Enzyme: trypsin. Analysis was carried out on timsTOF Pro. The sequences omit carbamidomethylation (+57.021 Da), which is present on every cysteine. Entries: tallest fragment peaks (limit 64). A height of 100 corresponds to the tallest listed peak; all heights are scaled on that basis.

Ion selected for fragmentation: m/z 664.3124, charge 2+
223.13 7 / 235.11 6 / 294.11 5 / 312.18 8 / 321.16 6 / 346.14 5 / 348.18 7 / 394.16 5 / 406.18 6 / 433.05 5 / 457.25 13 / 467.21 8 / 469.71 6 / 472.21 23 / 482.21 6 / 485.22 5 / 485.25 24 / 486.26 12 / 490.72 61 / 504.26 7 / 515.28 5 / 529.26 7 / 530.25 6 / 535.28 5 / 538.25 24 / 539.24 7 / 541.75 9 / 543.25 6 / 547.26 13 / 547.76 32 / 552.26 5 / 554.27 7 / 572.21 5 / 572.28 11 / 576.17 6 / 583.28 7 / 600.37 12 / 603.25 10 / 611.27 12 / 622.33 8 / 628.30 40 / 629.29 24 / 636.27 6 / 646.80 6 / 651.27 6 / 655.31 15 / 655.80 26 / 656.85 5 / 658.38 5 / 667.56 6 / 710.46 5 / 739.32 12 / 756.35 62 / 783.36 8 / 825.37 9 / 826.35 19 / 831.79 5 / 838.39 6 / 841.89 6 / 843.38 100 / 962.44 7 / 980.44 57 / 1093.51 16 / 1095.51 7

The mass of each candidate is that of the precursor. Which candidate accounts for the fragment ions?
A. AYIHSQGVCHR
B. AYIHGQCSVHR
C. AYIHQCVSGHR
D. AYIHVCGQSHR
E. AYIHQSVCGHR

A
Matches among the b and y ions: 12 for A, 8 for B, 8 for C, 8 for D and 9 for E.

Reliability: high, 99%
Annotation: [(843.38, "y7"), (756.35, "y6"), (490.72, "y8²⁺"), (980.44, "y8"), (628.30, "y5"), (655.80, "p-NH3²⁺"), (485.25, "b4"), (472.21, "y3"), (826.35, "y7-NH3"), (1093.51, "y9"), (655.31, "p-H2O²⁺"), (457.25, "a4"), (547.26, "y9²⁺"), (611.27, "y5-NH3"), (739.32, "y6-NH3"), (572.28, "b5"), (825.37, "y7-H2O"), (312.18, "y2"), (348.18, "b3"), (554.27, "b5-H2O"), (962.44, "y8-H2O"), (235.11, "b2"), (482.21, "y8-NH3²⁺")]